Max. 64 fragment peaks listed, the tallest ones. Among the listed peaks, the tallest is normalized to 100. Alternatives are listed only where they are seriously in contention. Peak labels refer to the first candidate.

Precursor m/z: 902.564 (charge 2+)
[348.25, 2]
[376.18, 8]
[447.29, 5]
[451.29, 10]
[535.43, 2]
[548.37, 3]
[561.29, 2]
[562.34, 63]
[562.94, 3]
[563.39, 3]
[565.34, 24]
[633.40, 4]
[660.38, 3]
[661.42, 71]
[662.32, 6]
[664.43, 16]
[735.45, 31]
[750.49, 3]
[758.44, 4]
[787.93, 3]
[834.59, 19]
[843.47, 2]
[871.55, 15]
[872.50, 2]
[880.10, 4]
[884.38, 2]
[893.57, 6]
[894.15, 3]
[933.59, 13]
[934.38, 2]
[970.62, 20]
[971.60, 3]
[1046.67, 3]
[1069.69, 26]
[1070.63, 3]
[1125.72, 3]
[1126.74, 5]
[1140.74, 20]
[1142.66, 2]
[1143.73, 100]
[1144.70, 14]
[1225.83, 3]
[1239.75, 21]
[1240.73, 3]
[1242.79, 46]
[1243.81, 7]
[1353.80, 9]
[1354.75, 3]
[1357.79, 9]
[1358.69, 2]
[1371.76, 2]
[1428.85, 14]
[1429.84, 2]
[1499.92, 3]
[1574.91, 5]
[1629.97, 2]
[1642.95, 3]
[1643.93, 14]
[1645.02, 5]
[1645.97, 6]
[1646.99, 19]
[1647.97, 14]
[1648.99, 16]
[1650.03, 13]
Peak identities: [(451.29, "y1 +K(tmtpro)"), (565.34, "y2 +N"), (664.43, "y3 +V"), (735.45, "y4 +A"), (834.59, "y5 +V"), (933.59, "y6 +V"), (1046.67, "y7 +I"), (1143.73, "y8 +P"), (1242.79, "y9 +V"), (1357.79, "y10 +D"), (1428.85, "y11 +A"), (376.18, "b1 +(tmtpro)-A"), (447.29, "b2 +A"), (562.34, "b3 +D"), (661.42, "b4 +V"), (758.44, "b5 +P"), (871.55, "b6 +I"), (970.62, "b7 +V"), (1069.69, "b8 +V"), (1140.74, "b9 +A"), (1239.75, "b10 +V"), (1353.80, "b11 +N"), (548.37, "y2-NH3"), (1125.72, "y8-H2O"), (1126.74, "y8-NH3"), (1225.83, "y9-NH3"), (348.25, "a1"), (633.40, "a4"), (893.57, "prec-H2O 2+"), (662.32, "b4 M+1"), (872.50, "b6 M+1"), (971.60, "b7 M+1"), (1070.63, "b8 M+1"), (1144.70, "y8 M+1"), (1240.73, "b10 M+1"), (1243.81, "y9 M+1"), (1354.75, "b11 M+1"), (1358.69, "y10 M+1"), (1429.84, "y11 M+1")]
Suggested sequence: (tmtpro)-AADVPIVVAVNK(tmtpro)
ID confidence: 0.99
Molecular formula: C70[13C]14H144N16[15N]4O22; Theoretical neutral mass: 1803.1115 Da; Bond coverage: 11 of 11; From protein: Translation initiation factor IF-2 (infB, A0A291QGN2); Location: 209-220; Neutral mass: 1803.113 Da; Stretches of unproven order: none

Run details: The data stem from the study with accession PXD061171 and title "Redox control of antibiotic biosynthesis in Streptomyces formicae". This sample is of Streptomyces formicae origin. Protein cleavage by trypsin. Acquisition: CID on Orbitrap Eclipse. MS2 resolution: low (0.5 m/z tolerance).